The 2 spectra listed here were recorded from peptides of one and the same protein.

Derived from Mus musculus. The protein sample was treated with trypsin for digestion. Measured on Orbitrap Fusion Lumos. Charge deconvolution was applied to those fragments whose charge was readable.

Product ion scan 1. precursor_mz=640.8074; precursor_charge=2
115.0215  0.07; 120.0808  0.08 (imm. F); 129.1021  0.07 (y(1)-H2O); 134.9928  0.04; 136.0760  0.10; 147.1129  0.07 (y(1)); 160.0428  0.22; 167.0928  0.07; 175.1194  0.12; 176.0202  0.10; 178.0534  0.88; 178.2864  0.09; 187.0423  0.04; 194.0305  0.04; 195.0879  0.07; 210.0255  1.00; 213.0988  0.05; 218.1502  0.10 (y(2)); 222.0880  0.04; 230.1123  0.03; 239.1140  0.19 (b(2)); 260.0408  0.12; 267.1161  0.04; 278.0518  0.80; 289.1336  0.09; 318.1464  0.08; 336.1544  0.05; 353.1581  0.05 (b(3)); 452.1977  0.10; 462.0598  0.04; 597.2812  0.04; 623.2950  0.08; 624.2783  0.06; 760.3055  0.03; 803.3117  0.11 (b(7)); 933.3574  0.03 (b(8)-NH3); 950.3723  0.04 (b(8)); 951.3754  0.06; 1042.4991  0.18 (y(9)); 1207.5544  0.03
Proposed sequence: THNMDGFFIAK (0.99)

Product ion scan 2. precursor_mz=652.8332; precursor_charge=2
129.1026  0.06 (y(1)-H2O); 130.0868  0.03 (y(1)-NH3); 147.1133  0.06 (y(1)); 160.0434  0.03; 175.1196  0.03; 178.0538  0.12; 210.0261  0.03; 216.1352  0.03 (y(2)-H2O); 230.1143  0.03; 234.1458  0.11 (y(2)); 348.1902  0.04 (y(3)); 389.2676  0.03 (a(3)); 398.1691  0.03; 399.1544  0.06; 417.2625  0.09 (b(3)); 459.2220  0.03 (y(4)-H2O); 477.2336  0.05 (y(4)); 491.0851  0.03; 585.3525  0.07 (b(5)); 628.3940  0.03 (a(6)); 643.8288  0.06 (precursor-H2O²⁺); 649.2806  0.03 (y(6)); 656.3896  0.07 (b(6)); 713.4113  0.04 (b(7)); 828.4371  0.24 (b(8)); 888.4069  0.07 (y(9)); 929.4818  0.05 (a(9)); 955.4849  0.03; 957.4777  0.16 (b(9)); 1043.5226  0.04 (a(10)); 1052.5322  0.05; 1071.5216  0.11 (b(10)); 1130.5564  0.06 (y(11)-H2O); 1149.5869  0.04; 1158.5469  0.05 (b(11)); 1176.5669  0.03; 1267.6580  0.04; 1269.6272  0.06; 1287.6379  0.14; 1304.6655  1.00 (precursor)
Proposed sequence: RFLPAAGDENSK (0.99)

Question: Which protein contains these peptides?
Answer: 28S rRNA (cytosine-C(5))-methyltransferase (Nop2, Q922K7).

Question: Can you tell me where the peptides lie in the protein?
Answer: RFLPAAGDENSK (31-42), THNMDGFFIAK (558-568).

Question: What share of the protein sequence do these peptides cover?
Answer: 3% of the protein: 23 of 793 residues.